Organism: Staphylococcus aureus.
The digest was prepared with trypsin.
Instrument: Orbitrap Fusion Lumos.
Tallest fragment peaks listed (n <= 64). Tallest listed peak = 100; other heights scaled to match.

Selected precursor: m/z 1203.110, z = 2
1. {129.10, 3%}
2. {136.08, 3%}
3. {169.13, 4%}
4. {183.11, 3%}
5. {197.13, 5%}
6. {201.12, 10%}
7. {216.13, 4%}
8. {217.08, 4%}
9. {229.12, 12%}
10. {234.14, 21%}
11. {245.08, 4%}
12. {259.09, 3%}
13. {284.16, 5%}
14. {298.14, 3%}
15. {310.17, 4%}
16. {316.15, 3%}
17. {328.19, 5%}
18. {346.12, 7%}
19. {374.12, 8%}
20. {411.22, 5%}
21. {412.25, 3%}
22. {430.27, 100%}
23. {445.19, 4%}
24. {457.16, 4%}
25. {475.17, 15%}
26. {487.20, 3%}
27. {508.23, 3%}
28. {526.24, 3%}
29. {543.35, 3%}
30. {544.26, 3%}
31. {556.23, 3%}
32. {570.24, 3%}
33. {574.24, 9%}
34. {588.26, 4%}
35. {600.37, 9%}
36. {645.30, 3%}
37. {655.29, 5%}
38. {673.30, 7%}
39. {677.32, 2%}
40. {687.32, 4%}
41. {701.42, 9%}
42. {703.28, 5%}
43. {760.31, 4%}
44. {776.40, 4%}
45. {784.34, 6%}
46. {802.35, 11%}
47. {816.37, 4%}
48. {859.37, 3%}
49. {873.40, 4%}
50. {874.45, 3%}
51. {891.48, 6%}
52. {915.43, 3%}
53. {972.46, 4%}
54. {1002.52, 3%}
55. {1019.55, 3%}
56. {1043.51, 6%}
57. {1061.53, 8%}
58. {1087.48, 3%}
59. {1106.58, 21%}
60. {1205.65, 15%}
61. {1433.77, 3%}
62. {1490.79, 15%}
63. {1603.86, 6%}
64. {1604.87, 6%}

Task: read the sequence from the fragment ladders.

Precursor neutral mass is 2404.205 Da (m/z 1203.110, charge state 2+).

y series read C-terminus first; origin at water plus a proton (19.018):
y2 234.14: +215.12 = a mass that would fit K + S
y4 430.27: +196.13 = a mass that would fit P + V
y5 543.35: +113.08 = L/I
y6 600.37: +57.02 = G
y7 701.42: +101.05 = T
y8 891.48: +190.06 = W(+3.99)
y9 1019.55: +128.07 = Q
y10 1106.58: +87.03 = S
y11 1205.65: +99.07 = V
y13 1433.77: +228.12 = a mass that would fit D + L/I, or E + V
y14 1490.79: +57.02 = G
y15 1603.86: +113.07 = L/I
What is left from the last y ion to MH+: 801.35 = an unassigned stretch

We read the b series from the N-terminus, starting from a proton (1.007):
b2 229.12: +228.11 = a mass that would fit D + L/I, or E + V, or M + P
b3 328.19: +99.07 = V
b5 544.26: +216.07 = a mass that would fit D + T, or E + S
b6 673.30: +129.04 = E
b7 802.35: +129.05 = E
b8 915.43: +113.08 = L/I
b9 972.46: +57.03 = G
b10 1087.48: +115.02 = D

Given the precursor mass, the b ion at 1087.48 and the y ion at 1205.65 break bonds that are 113.09 apart: L/I

Result: <gap 228.11>V<gap 216.07>EELGDLVSQW[Trp->Kynurenin]TGL<gap 196.13><gap 215.12>, incomplete where a mass is shown. Each L may be isoleucine.

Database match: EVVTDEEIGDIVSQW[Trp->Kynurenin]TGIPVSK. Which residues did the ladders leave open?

Gap 228.11 -> EV (228.111)
Gap 216.07 -> TD (216.075)
Gap 196.13 -> PV (196.121)
Gap 215.12 -> SK (215.127)
Its calculated mass is 2404.201 Da, and the precursor gives 2404.205.

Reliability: highly likely
Explained peaks: [(129.10, "y1-H2O"), (169.13, "int(PV-CO)"), (197.13, "int(PV)"), (201.12, "a2"), (216.13, "y2-H2O"), (217.08, "int(TD)"), (229.12, "b2"), (234.14, "y2"), (245.08, "int(DE)"), (259.09, "int(EE)"), (284.16, "int(PVS)"), (298.14, "int(VTD-H2O)"), (310.17, "b3-H2O"), (316.15, "int(VTD)"), (328.19, "b3"), (346.12, "int(TDE)"), (374.12, "int(DEE)"), (411.22, "b4-H2O"), (412.25, "y4-H2O"), (430.27, "y4"), (445.19, "int(VTDE)"), (475.17, "int(TDEE)"), (487.20, "int(DEEI)"), (526.24, "b5-H2O"), (543.35, "y5"), (544.26, "b5"), (600.37, "y6"), (655.29, "b6-H2O"), (673.30, "b6"), (701.42, "y7"), (784.34, "b7-H2O"), (802.35, "b7"), (874.45, "y8-NH3"), (891.48, "y8"), (915.43, "b8"), (972.46, "b9"), (1002.52, "y9-NH3"), (1019.55, "y9"), (1087.48, "b10"), (1106.58, "y10"), (1205.65, "y11"), (1433.77, "y13"), (1490.79, "y14"), (1603.86, "y15"), (1604.87, "y15 isotope")]